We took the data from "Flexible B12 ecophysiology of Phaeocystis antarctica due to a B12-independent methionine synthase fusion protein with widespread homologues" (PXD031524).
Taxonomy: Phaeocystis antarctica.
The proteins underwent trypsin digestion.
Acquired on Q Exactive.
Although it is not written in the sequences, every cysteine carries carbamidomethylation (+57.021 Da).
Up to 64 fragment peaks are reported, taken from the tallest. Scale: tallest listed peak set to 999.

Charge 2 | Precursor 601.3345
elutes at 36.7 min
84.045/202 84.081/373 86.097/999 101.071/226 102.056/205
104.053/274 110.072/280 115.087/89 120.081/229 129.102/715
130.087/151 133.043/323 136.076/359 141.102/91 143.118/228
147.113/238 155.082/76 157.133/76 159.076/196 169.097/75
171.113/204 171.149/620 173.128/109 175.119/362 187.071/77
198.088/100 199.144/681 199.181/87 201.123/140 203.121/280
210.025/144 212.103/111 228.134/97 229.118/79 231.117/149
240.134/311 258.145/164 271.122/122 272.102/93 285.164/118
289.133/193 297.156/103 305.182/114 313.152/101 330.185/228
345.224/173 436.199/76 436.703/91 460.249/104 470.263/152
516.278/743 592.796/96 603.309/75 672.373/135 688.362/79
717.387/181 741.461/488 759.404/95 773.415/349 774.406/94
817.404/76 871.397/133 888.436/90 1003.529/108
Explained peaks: 86.097 [L/I immonium], 175.119 [y(1)], 102.056 [E immonium], 84.045 [E-H2O immonium], 201.123 [b(2)], 173.128 [a(2)], 759.404 [y(6)], 603.309 [y(5)]
Candidates, best first:
#1 SLELRLDEAR	65%
Observed mass: 1200.654 Da